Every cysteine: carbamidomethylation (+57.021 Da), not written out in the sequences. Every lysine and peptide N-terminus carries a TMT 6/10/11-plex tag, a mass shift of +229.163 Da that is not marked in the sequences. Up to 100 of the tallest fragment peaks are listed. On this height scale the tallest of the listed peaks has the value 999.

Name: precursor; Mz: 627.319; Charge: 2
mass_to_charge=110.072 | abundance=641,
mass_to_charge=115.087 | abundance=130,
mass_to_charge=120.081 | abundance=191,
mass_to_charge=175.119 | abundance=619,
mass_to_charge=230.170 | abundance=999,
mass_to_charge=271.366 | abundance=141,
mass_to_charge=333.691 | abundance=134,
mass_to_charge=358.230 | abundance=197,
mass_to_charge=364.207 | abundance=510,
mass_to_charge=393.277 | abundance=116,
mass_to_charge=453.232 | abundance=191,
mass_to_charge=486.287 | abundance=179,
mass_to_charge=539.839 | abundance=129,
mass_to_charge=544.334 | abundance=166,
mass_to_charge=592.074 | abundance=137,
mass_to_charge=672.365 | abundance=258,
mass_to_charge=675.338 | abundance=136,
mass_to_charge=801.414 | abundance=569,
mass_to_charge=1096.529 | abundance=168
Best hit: QAGWEMFR - 0.99
Modifications: only the fixed ones | Theoretical neutral mass: 1252.6226 Da | Explained intensity: 57% | Bond coverage: 5 of 7 | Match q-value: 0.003 | Protein: tRNA N6-adenosine threonylcarbamoyltransferase (OSGEP, Q9NPF4) | Residues: 301-308 | Organism: Homo sapiens | Precursor neutral mass: 1252.623 Da | Cleavage: one end was not made by the enzyme | Stretches of unproven order: A2-G3, M6-F7
Peak annotations: imm. F 120.081 | y1 175.119 | intact tag 230.170 | b1 358.230 | y3 453.232 | b3 486.287 | b4 672.365 | b5 801.414

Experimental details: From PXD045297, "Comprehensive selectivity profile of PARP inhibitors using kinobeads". Sample from Homo sapiens. Experimental condition: material: lysate mix of HEK293, K-562, HepG2 cells and placenta; method: kinobeads pull-down, TMT labelled. Protease for the digest: trypsin.